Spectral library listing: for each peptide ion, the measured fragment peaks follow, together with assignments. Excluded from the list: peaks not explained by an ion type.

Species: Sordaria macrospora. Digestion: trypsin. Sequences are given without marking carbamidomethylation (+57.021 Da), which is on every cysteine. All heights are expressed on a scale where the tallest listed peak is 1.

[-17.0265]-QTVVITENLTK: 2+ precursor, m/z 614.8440
86.09(0.24) <immonium L/I>;
101.07(0.01) <immonium Q>;
102.05(0.01) <immonium E>;
129.10(0.07) <y_1-H2O>;
130.09(0.03) <y_1-NH3>;
147.11(0.07) <y_1>;
171.15(0.08) <internal VV-CO>;
185.16(0.11) <internal VI-CO>;
187.14(0.02) <internal IT-CO>;
197.13(0.03) <internal IT-H2O>;
199.14(0.03) <internal VV>;
201.12(0.01) <internal TV>;
213.16(0.04) <internal VI>;
215.14(0.05) <internal IT>;
228.13(0.03) <internal NL>;
230.15(0.03) <y_2-H2O>;
231.10(0.03) <internal TE>;
244.09(0.01) <internal EN>;
248.16(0.10) <y_2>;
284.16(0.06) <a_3>;
294.14(0.29) <b_3-H2O>;
312.15(0.24) <b_3>;
345.14(0.09) <internal TEN>;
361.24(0.05) <y_3>;
383.23(0.35) <a_4>;
411.22(0.37) <b_4>;
475.29(0.13) <y_4>;
586.32(0.02) <y_5-H2O>;
604.33(0.15) <y_5>;
687.37(0.04) <y_6-H2O>;
688.35(0.03) <y_6-NH3>;
705.38(1.00) <y_6>;
800.45(0.07) <y_7-H2O>;
818.46(0.85) <y_7>;
917.53(0.16) <y_8>
Confidence in the match: 0.99

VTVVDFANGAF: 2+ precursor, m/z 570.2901
87.06(0.11) <immonium N>;
120.08(1.00) <immonium F>;
166.09(0.96) <y_1>;
173.13(0.37) <a_2>;
183.11(0.14) <b_2-H2O>;
201.12(0.38) <b_2>;
237.12(0.04) <y_2>;
243.11(0.18) <internal ANG>;
282.18(0.24) <b_3-H2O>;
300.19(0.06) <b_3>;
514.29(0.06) <b_5>;
661.35(0.06) <b_6>
Confidence in the match: 0.99

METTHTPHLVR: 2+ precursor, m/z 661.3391
104.05(0.09) <immonium M>;
110.07(0.17) <immonium H>;
175.12(0.23) <y_1>;
233.10(0.12) <a_2>;
239.11(0.12) <internal TH>;
261.09(0.21) <b_2>;
274.19(0.07) <y_2>;
340.16(0.04) <internal TTH>;
362.14(0.08) <b_3>;
387.27(0.04) <y_3>;
421.24(0.16) <y_7-H2O 2+>;
430.25(0.13) <y_7 2+>;
441.21(0.02) <internal TTHT>;
445.17(0.04) <b_4-H2O>;
471.77(0.06) <y_8-H2O 2+>;
480.78(0.03) <y_8 2+>;
522.29(0.09) <y_9-H2O 2+>;
524.33(0.02) <y_4>;
531.30(0.16) <y_9 2+>;
572.25(0.07) <a_5>;
582.24(0.04) <b_5-H2O>;
586.81(0.03) <y_10-H2O 2+>;
595.81(0.03) <y_10 2+>;
600.25(0.05) <b_5>;
604.35(0.02) <y_5-NH3>;
621.38(1.00) <y_5>;
652.33(0.34) <precursor-H2O 2+>;
683.29(0.04) <b_6-H2O>;
701.30(0.16) <b_6>;
722.43(0.56) <y_6>;
841.47(0.08) <y_7-H2O>;
859.49(0.37) <y_7>;
960.53(0.20) <y_8>;
1030.49(0.02) <b_9-H2O>;
1061.58(0.14) <y_9>;
1129.56(0.03) <b_10-H2O>;
1190.62(0.05) <y_10>
Confidence in the match: 0.99

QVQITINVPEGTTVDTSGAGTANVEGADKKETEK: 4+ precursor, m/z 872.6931
284.12(0.13) <internal PEG>;
286.14(0.09) <internal VEG>;
329.18(0.07) <internal TIN>;
339.17(0.20) <b_3-NH3>;
356.19(0.14) <b_3>;
377.20(0.04) <y_3>;
385.17(0.08) <internal PEGT>;
424.26(0.05) <internal INVP>;
469.28(0.08) <b_4>;
506.25(0.04) <y_4>;
552.31(0.08) <b_5-H2O>;
553.30(0.11) <b_5-NH3>;
570.32(0.12) <b_5>;
634.34(0.08) <y_5>;
665.40(0.14) <b_6-H2O>;
762.44(0.18) <y_6>;
779.45(0.12) <b_7-H2O>;
780.43(0.12) <b_7-NH3>;
797.45(0.21) <b_7>;
878.50(0.19) <b_8-H2O>;
879.51(0.43) <b_8-NH3>;
896.53(0.19) <b_8>;
1134.56(0.10) <y_10>;
1233.62(0.06) <y_11>;
1288.11(0.13) <y_26-NH3 2+>;
1347.68(0.06) <y_12>;
1348.67(0.06) <y_12 isotope>;
1418.72(0.09) <y_13>;
1576.78(0.24) <y_15>;
1647.81(0.06) <y_16>;
1704.83(0.39) <y_17>;
1892.93(0.37) <y_19>;
1990.95(0.16) <y_20-NH3>;
2007.96(1.00) <y_20>;
2107.02(0.49) <y_21>;
2349.14(0.11) <y_24-NH3>;
2366.14(0.32) <y_24>;
2495.16(0.07) <y_25>;
2574.23(0.37) <y_26-H2O>;
2592.23(0.72) <y_26>
Confidence in the match: 0.99

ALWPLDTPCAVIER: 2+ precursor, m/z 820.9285
157.13(0.06) <a_2>;
159.09(0.86) <immonium W>;
175.12(0.04) <y_1>;
183.15(0.16) <internal PL-CO>;
185.13(0.06) <b_2>;
211.14(0.09) <internal PL>;
217.08(0.01) <internal DT>;
284.14(0.01) <internal WP>;
300.17(0.02) <internal LW>;
304.16(0.03) <y_2>;
326.17(0.16) <internal PLD>;
371.21(0.05) <b_3>;
397.22(0.04) <internal LWP>;
417.25(0.05) <y_3>;
422.72(0.03) <y_7 2+>;
427.22(0.11) <internal PLDT>;
468.26(0.02) <b_4>;
512.25(0.02) <internal WPLD>;
516.31(0.03) <y_4>;
587.35(0.02) <y_5>;
626.82(0.07) <y_11-H2O 2+>;
635.83(0.23) <y_11 2+>;
728.87(0.10) <y_12 2+>;
747.38(0.04) <y_6>;
844.44(0.68) <y_7>;
927.46(0.01) <y_8-H2O>;
945.48(0.40) <y_8>;
1042.50(0.04) <y_9-H2O>;
1060.51(0.52) <y_9>;
1173.60(0.20) <y_10>;
1270.65(1.00) <y_11>
Confidence in the match: 0.99

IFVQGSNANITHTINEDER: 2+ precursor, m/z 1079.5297
175.12(0.18) <y_1>;
228.13(0.10) <internal VQ>;
233.16(0.36) <a_2>;
261.16(0.64) <b_2>;
304.16(0.96) <y_2>;
360.23(0.15) <b_3>;
375.20(0.07) <internal FVQ>;
419.19(0.13) <y_3>;
548.23(0.10) <y_4>;
662.27(0.42) <y_5>;
775.36(0.31) <y_6>;
817.42(0.07) <b_8>;
876.40(0.66) <y_7>;
914.43(0.08) <b_9-NH3>;
931.46(0.06) <b_9>;
949.46(0.07) <y_17 2+>;
1013.46(0.59) <y_8>;
1044.54(0.11) <b_10>;
1114.51(1.00) <y_9>;
1227.59(0.24) <y_10>;
1282.65(0.13) <b_12>;
1341.63(0.42) <y_11>;
1366.67(0.05) <b_13-NH3>;
1383.70(0.06) <b_13>;
1412.67(0.22) <y_12>;
1526.71(0.18) <y_13>;
1613.74(0.07) <y_14>;
1670.77(0.42) <y_15>;
1781.81(0.06) <y_16-NH3>;
1798.83(0.07) <y_16>;
1837.86(0.13) <b_17-NH3>;
1854.90(0.39) <b_17>;
1897.90(0.11) <y_17>
Confidence in the match: 0.99